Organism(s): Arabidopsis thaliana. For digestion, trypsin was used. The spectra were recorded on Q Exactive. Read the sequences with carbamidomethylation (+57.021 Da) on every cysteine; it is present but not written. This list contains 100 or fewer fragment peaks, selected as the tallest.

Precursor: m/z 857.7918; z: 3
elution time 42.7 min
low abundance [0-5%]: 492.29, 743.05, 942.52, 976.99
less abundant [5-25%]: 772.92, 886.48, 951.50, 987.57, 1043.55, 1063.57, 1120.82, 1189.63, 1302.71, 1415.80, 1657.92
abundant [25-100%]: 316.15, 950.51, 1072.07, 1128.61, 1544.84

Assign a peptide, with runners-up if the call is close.
TDVIGWQNIELISDRPLETMLK (99%)

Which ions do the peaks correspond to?
1072.07 (y18^2); 1128.61 (y19^2); 1544.84 (y13); 950.51 (y16^2); 316.15 (b3); 1189.63 (y10); 1043.55 (y17^2); 1415.80 (y12); 1302.71 (y11); 886.48 (y15^2); 1657.92 (y14); 772.92 (y13^2); 1063.57 (y18-NH3^2); 987.57 (y8); 492.29 (y4)

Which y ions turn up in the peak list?
y4, y8, y10, y11, y12, y13, y14, y15, y16, y17, y18 and y19.

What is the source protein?
Dihydropyrimidine dehydrogenase (NADP(+)), chloroplastic (PYD1, Q9LVI9), residues 122 to 143 (not unique: other genes encoding it, 1).

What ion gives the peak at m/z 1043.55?
The signal at m/z 1043.55 is annotated y17^2: the last 17 residues (WQNIELISDRPLETMLK), charge 2+.

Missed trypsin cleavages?
No, none.